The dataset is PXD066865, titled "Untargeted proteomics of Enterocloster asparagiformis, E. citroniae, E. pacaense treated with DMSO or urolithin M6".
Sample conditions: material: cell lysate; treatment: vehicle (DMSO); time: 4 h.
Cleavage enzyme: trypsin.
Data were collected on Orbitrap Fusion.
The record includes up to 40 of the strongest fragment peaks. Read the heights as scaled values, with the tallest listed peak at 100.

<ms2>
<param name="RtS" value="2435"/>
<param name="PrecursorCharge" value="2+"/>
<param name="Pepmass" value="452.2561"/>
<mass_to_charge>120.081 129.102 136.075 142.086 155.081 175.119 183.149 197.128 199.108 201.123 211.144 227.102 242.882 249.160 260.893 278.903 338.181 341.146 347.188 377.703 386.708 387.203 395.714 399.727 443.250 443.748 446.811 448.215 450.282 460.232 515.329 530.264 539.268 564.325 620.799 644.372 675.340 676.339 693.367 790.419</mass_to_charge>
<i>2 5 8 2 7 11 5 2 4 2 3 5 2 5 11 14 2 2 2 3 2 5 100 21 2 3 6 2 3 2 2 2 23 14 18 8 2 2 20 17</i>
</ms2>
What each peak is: {"120.081": "immonium F", "175.119": "y(1)", "183.149": "a(2)", "199.108": "int PE-CO", "211.144": "b(2)", "227.102": "int PE", "338.181": "y(5)-H2O++", "341.146": "int PEN", "347.188": "y(5)++", "386.708": "y(6)-H2O++", "387.203": "y(6)-NH3++", "395.714": "y(6)++", "443.250": "prec-H2O++", "450.282": "y(3)", "564.325": "y(4)", "676.339": "y(5)-NH3", "693.367": "y(5)", "790.419": "y(6)"}
Candidate sequences:
1. LPENFKR (0.99)
PTMs: none
Chemical formula: C41H66N12O11
Matched intensity: 57%
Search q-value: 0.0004
Observed mass: 902.498 Da
Residues the ladder does not order: F5-K6